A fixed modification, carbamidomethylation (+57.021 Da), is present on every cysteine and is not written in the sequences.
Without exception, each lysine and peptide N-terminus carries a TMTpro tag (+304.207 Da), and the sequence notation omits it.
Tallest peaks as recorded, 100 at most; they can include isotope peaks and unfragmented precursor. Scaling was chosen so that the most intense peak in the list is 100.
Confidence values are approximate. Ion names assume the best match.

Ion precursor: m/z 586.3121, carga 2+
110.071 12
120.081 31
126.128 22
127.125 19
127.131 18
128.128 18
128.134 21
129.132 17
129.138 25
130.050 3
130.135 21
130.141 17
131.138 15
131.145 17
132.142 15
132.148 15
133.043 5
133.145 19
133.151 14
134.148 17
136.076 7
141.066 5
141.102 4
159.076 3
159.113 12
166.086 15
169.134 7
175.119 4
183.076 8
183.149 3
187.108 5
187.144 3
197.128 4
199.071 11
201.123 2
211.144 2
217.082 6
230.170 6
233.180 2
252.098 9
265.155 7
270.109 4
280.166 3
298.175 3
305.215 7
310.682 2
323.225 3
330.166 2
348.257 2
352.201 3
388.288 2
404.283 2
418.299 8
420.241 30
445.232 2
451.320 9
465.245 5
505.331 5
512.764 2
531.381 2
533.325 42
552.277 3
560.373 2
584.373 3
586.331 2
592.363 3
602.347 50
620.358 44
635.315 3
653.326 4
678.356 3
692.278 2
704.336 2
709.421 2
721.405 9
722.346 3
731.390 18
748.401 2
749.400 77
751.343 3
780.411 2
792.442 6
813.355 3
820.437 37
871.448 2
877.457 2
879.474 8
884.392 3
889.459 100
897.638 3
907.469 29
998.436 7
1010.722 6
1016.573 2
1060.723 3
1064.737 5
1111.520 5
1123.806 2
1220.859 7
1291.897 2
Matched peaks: 120.081 = Imm-F, 126.128 = reporter, 127.125 = reporter, 127.131 = reporter, 128.128 = reporter, 128.134 = reporter, 129.132 = reporter, 129.138 = reporter, 130.135 = reporter, 130.141 = reporter, 131.138 = reporter, 131.145 = reporter, 132.142 = reporter, 132.148 = reporter, 133.145 = reporter, 133.151 = reporter, 134.148 = reporter, 141.066 = int. AS-H2O, 159.076 = int. AS, 159.113 = int. SV-CO, 166.086 = y1, 187.108 = int. SV, 199.071 = int. SE-H2O, 201.123 = int. IS, 217.082 = int. SE, 265.155 = y2, 305.215 = tag ion, 330.166 = int. ISE, 420.241 = b1, 505.331 = a2, 533.325 = b2, 592.363 = a3, 602.347 = b3-H2O, 620.358 = b3, 721.405 = a4, 731.390 = b4-H2O, 749.400 = b4, 792.442 = a5, 820.437 = b5, 879.474 = a6, 889.459 = b6-H2O, 907.469 = b6
Proposed peptide: DISEASVF
Confidence: high, 99%
Molecular formula: C46[13C]7H83N9[15N]2O18 | Theoretical neutral mass: 1170.6093 Da | Precursor mass error: +0.3 ppm | Share of listed intensity explained: 80% | Backbone bonds with an ion: 7 of 7 | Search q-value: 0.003

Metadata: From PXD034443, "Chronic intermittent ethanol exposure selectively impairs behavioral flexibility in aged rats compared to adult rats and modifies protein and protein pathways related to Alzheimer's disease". Source organism: Rattus norvegicus. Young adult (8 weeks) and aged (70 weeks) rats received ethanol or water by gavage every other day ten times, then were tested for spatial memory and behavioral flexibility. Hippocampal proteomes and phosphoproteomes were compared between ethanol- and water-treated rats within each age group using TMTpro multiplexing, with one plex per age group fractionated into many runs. Experimental condition: material: hippocampus; time: young adult (8 weeks old at start); tmt mix: ethanol gavage and water gavage rats; fraction: 15. Proteolytic enzyme: trypsin. Note that the instrument was Q Exactive HF.